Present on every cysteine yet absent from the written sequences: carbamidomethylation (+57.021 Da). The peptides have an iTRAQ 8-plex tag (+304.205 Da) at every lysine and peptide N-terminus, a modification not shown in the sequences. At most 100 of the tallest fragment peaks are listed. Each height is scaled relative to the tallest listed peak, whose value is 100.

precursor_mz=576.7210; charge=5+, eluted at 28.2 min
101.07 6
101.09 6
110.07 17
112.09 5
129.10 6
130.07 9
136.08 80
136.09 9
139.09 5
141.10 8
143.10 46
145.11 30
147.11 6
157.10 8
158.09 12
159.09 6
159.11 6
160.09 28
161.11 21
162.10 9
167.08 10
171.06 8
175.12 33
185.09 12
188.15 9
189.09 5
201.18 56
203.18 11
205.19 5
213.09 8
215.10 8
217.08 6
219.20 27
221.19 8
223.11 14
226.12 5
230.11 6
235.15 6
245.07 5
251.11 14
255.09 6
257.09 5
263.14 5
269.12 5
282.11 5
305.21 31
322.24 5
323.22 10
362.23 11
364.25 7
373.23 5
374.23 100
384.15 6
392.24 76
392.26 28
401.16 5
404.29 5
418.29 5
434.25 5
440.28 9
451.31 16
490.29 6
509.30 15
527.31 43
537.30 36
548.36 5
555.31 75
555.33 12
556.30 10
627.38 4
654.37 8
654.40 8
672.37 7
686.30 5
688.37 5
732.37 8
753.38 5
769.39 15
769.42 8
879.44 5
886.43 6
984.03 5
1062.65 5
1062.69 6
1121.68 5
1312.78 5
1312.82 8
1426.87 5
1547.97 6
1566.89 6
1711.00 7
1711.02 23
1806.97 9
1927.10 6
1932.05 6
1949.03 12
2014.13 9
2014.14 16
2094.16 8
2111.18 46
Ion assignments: y1 = 175.12, y6 = 1062.69, y8 = 1312.78, y11 = 1711.02, y13 = 1927.10, y14 = 2014.13, y15 = 2111.18, b1 = 392.24, b2 = 555.31, b3 = 654.37, b4 = 769.39, y1-NH3 = 158.09, y15-NH3 = 2094.16, b2-H2O = 537.30, a1 = 364.25, a2 = 527.31, Imm-Q = 101.07, Imm-Y = 136.08, whole tag = 305.21
Match: SYVDPSTDERLSYTQLLKR [99%]
Elemental formula: C113[13C]14H207N33[15N]2O40; Calculated mass: 2878.5650 Da; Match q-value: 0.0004; Species: Mus musculus; Precursor neutral mass: 2878.569 Da

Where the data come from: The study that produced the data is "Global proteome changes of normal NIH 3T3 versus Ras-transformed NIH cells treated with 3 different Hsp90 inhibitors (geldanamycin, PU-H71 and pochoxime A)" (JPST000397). The analysed material came from Mus musculus. Sample details: material: cultured fibroblast cells; time: 24 h treatment; medium: DMEM with 10% fetal bovine serum; mixed in run: normal NIH-3T3 and Ras-transformed NIH-3T3 cells treated with vehicle (DMSO), geldanamycin, PU-H71 or pochoxime A. Digestion enzyme: trypsin. Acquisition instrument: TripleTOF 5600.